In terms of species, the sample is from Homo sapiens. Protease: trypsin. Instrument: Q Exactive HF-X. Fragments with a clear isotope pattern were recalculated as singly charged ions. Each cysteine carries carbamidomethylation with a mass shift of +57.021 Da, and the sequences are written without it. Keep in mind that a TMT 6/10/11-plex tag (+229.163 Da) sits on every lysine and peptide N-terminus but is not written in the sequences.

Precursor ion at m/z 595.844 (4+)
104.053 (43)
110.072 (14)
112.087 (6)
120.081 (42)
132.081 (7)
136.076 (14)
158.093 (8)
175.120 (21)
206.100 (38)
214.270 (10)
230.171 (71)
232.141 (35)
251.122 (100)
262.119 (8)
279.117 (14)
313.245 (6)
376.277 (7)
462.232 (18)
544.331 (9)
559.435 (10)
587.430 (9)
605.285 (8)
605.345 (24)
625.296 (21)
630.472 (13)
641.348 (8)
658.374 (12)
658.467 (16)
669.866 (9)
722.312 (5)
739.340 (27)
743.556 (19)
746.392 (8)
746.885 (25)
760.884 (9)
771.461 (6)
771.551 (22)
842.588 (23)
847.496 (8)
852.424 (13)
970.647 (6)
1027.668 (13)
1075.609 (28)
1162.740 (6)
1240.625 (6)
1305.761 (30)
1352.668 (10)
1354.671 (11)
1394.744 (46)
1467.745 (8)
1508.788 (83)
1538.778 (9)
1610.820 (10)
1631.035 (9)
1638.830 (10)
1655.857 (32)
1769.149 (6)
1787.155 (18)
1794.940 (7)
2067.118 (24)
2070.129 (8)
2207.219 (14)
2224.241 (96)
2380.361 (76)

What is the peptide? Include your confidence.
KALAAGGYDVEKNNSR
Probability: 99%
Alternative assignments: none found

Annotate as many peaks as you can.
immonium R-17 at 112.087; immonium Y at 136.076; y(1)-17 at 158.093; y(1) at 175.120; whole tag at 230.171; a(1) at 559.435; b(1) at 587.430; a(2) at 630.472; b(2) at 658.467; a(3) at 743.556; y(12)-18^2 at 760.884; b(3) at 771.551; b(4) at 842.588; y(5) at 847.496; b(6) at 970.647; b(7) at 1027.668; y(7) at 1075.609; b(9) at 1305.761; y(11) at 1467.745; y(12) at 1538.778; precursor at 2380.361

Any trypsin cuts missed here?
Yes, 2: after K1 and K12.